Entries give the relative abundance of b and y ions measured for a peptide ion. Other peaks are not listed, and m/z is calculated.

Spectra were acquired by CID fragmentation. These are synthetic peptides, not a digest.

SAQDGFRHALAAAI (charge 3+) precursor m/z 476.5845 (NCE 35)
  [159.076,0.14] [b2+]
  [203.139,0.84] [y2+]
  [274.176,0.08] [y3+]
  [287.135,0.02] [b3+]
  [345.213,0.12] [y4+]
  [402.162,1.19] [b4+]
  [411.751,0.10] [y8++]
  [450.210,0.21] [b8++]
  [458.297,0.56] [y5+]
  [459.183,0.94] [b5+]
  [485.285,0.05] [y9++]
  [485.728,0.06] [b9++]
  [513.796,0.16] [y10++]
  [529.334,0.42] [y6+]
  [542.270,0.21] [b10++]
  [571.309,0.30] [y11++]
  [577.789,0.80] [b11++]
  [606.252,0.05] [b6+]
  [613.307,7.45] [b12++]
  [635.339,2.64] [y12++]
  [648.826,100.00] [b13++]
  [666.393,0.02] [y7+]
  [670.857,0.07] [y13++]
  [762.353,0.01] [b7+]
  [822.494,0.07] [y8+]
  [899.412,0.09] [b8+]
  [970.449,0.02] [b9+]
  [1083.533,0.01] [b10+]

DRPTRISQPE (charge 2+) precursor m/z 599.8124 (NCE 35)
  [245.113,5.49] [y2+]
  [272.135,2.82] [b2+]
  [313.672,0.83] [b5++]
  [365.198,0.10] [y6++]
  [369.188,0.18] [b3+]
  [370.214,0.79] [b6++]
  [373.172,0.97] [y3+]
  [413.730,1.49] [b7++]
  [460.204,0.91] [y4+]
  [464.248,2.43] [y8++]
  [470.236,1.08] [b4+]
  [477.759,7.44] [b8++]
  [526.286,7.60] [b9++]
  [542.299,100.00] [y9++]
  [573.288,1.47] [y5+]
  [626.337,0.53] [b5+]
  [729.389,0.32] [y6+]
  [739.421,0.60] [b6+]
  [826.453,0.41] [b7+]
  [830.437,0.62] [y7+]
  [927.489,15.37] [y8+]
  [954.512,0.75] [b8+]
  [1051.564,0.77] [b9+]

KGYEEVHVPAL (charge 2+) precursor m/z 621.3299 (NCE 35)
  [186.124,0.06] [b2+]
  [203.139,0.85] [y2+]
  [300.192,38.40] [y3+]
  [304.140,0.06] [b5++]
  [318.197,0.03] [y6++]
  [349.187,0.07] [b3+]
  [399.260,4.66] [y4+]
  [422.203,4.03] [b7++]
  [447.240,0.06] [y8++]
  [471.738,5.37] [b8++]
  [478.230,0.61] [b4+]
  [520.264,4.76] [b9++]
  [528.772,0.13] [y9++]
  [536.319,1.46] [y5+]
  [555.783,21.58] [b10++]
  [557.282,0.58] [y10++]
  [607.272,1.68] [b5+]
  [635.388,0.83] [y6+]
  [706.341,2.38] [b6+]
  [764.430,0.85] [y7+]
  [843.400,7.62] [b7+]
  [893.473,0.42] [y8+]
  [942.468,100.00] [b8+]
  [1039.521,0.02] [b9+]
  [1056.536,0.38] [y9+]
  [1110.558,0.11] [b10+]
  [1113.557,3.20] [y10+]

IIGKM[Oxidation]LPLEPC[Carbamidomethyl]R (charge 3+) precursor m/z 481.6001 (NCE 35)
  [168.078,0.05] [y2++]
  [175.119,0.71] [y1+]
  [216.605,2.65] [y3++]
  [227.175,6.86] [b2+]
  [280.167,0.08] [b5++]
  [281.126,0.59] [y4++]
  [284.197,0.19] [b3+]
  [335.150,0.64] [y2+]
  [336.709,0.50] [b6++]
  [337.668,0.18] [y5++]
  [385.236,8.75] [b7++]
  [386.195,5.04] [y6++]
  [412.292,0.62] [b4+]
  [432.202,16.08] [y3+]
  [441.778,5.30] [b8++]
  [442.737,1.63] [y7++]
  [506.299,12.06] [b9++]
  [516.254,0.33] [y8++]
  [554.825,0.32] [b10++]
  [559.327,1.17] [b5+]
  [561.245,5.85] [y4+]
  [580.302,0.60] [y9++]
  [608.812,100.00] [y10++]
  [634.841,0.25] [b11++]
  [665.354,4.66] [y11++]
  [672.411,4.80] [b6+]
  [674.329,2.73] [y5+]
  [769.464,1.51] [b7+]
  [771.382,1.83] [y6+]
  [882.548,0.83] [b8+]
  [884.466,0.18] [y7+]
  [1011.591,0.90] [b9+]
  [1031.501,0.12] [y8+]

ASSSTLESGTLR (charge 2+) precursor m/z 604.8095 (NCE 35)
  [175.119,1.68] [y1+]
  [246.108,0.90] [b3+]
  [288.203,6.98] [y2+]
  [333.140,2.01] [b4+]
  [388.219,0.78] [y7++]
  [389.251,13.15] [y3+]
  [434.188,7.04] [b5+]
  [438.743,2.86] [y8++]
  [446.272,40.87] [y4+]
  [482.259,2.37] [y9++]
  [525.775,22.12] [y10++]
  [533.304,63.28] [y5+]
  [547.272,22.45] [b6+]
  [569.291,11.44] [y11++]
  [662.347,100.00] [y6+]
  [676.315,13.20] [b7+]
  [763.347,12.02] [b8+]
  [775.431,61.47] [y7+]
  [820.368,4.09] [b9+]
  [876.479,27.08] [y8+]
  [921.416,3.55] [b10+]
  [963.511,13.85] [y9+]
  [1034.500,3.05] [b11+]
  [1050.543,10.22] [y10+]
  [1137.575,0.20] [y11+]

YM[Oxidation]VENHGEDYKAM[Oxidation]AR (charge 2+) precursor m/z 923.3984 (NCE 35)
  [311.106,7.60] [b2+]
  [393.191,4.87] [y3+]
  [410.174,10.24] [b3+]
  [424.174,1.10] [b7++]
  [464.229,16.08] [y4+]
  [500.232,1.86] [y8++]
  [528.743,7.45] [y9++]
  [539.217,3.49] [b4+]
  [546.209,1.80] [b9++]
  [592.324,8.06] [y5+]
  [597.272,11.13] [y10++]
  [653.260,6.23] [b5+]
  [654.294,26.39] [y11++]
  [691.788,28.54] [b11++]
  [718.815,36.52] [y12++]
  [727.306,9.22] [b12++]
  [755.387,100.00] [y6+]
  [768.349,49.85] [y13++]
  [790.319,30.15] [b6+]
  [800.824,9.78] [b13++]
  [836.343,6.76] [b14++]
  [841.867,18.38] [y14++]
  [847.340,25.39] [b7+]
  [870.414,26.64] [y7+]
  [976.383,10.56] [b8+]
  [999.456,10.35] [y8+]
  [1056.478,59.18] [y9+]
  [1091.410,86.91] [b9+]
  [1193.537,27.08] [y10+]
  [1254.473,9.68] [b10+]
  [1307.580,21.15] [y11+]
  [1382.568,14.71] [b11+]
  [1436.622,10.46] [y12+]
  [1453.605,2.93] [b12+]
  [1535.691,3.97] [y13+]
  [1600.641,4.38] [b13+]
  [1671.678,0.55] [b14+]
  [1682.726,1.81] [y14+]

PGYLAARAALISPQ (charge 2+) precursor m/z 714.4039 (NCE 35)
  [244.129,13.84] [y2+]
  [318.145,0.79] [b3+]
  [331.161,37.38] [y3+]
  [365.206,0.13] [b7++]
  [428.256,0.16] [y8++]
  [431.229,0.59] [b4+]
  [436.243,0.92] [b9++]
  [444.245,2.30] [y4+]
  [463.775,0.08] [y9++]
  [492.785,3.23] [b10++]
  [499.293,0.61] [y10++]
  [502.266,1.03] [b5+]
  [549.327,3.95] [b11++]
  [557.329,6.74] [y5+]
  [573.303,1.02] [b6+]
  [592.843,6.37] [b12++]
  [628.366,1.36] [y6+]
  [637.367,0.48] [y12++]
  [641.369,4.45] [b13++]
  [699.404,1.54] [y7+]
  [729.404,1.54] [b7+]
  [800.441,2.12] [b8+]
  [855.505,1.64] [y8+]
  [871.478,16.08] [b9+]
  [926.542,2.39] [y9+]
  [984.562,15.27] [b10+]
  [997.579,2.17] [y10+]
  [1097.647,100.00] [b11+]
  [1110.663,0.67] [y11+]
  [1184.679,29.08] [b12+]
  [1273.726,0.10] [y12+]
  [1281.731,1.00] [b13+]
  [1330.748,0.07] [y13+]